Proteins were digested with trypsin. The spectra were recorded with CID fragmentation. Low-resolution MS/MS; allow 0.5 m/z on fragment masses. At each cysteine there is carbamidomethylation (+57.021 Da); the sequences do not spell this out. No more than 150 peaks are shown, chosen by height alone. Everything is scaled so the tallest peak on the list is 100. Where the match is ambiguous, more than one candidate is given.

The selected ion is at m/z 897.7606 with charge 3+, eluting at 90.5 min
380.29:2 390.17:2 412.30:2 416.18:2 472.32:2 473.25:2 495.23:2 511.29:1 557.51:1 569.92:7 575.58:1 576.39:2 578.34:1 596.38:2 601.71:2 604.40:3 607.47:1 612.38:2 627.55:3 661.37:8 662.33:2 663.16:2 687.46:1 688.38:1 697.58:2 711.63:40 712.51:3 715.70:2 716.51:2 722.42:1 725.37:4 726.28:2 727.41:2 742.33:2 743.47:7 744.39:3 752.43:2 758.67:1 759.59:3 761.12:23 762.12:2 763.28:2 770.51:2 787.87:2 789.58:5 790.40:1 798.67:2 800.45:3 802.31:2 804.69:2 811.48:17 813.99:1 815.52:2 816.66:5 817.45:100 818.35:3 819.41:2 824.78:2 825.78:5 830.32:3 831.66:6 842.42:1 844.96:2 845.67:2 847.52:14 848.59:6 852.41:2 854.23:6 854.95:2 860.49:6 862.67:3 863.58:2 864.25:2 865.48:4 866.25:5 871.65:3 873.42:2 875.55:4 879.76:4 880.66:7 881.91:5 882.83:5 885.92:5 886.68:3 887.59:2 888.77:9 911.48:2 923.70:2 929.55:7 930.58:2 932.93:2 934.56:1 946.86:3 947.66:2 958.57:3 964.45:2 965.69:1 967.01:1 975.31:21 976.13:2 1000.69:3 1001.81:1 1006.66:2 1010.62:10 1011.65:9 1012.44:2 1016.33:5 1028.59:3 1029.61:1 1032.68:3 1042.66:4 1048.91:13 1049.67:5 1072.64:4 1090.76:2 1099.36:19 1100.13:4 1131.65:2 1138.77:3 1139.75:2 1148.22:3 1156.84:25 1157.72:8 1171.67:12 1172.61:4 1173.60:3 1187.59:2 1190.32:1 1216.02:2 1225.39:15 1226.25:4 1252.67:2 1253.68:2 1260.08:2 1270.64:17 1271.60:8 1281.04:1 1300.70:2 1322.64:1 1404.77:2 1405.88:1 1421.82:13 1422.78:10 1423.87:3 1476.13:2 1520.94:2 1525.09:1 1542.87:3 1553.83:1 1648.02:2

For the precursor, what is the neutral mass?
Computed: 2690.260 Da. Method: (m/z − 1.00728) × 3.

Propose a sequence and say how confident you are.
IEHDTFGEIEVPADKYWGAQTER - 99%

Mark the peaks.
569.92: y9++; 596.38: b5; 604.40: y5; 661.37: y6; 662.33: y6 13C; 711.63: y12++; 743.47: b6; 744.39: b6 13C; 761.12: y13++; 800.45: b7; 811.48: y21-H2O+++ or y21-NH3+++; 817.45: y21+++; 847.52: y7; 848.59: y7 13C; 911.48: b8-H2O; 929.55: b8; 930.58: b8 13C; 975.31: y17++; 1010.62: y8; 1042.66: b9; 1048.91: y18++; 1099.36: y19++; 1138.77: y9; 1139.75: y9 13C; 1156.84: y20++; 1171.67: b10; 1172.61: b10 13C; 1225.39: y21++; 1270.64: b11; 1271.60: b11 13C; 1421.82: y12; 1422.78: y12 13C

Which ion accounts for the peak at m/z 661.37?
m/z 661.37 = y6; the last 6 residues (GAQTER), charge 1+.

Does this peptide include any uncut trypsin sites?
The missed-cleavage count is 1, with no cut after K15.

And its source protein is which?
Fumarate hydratase class II (fumC, P64172), residues 5 to 27.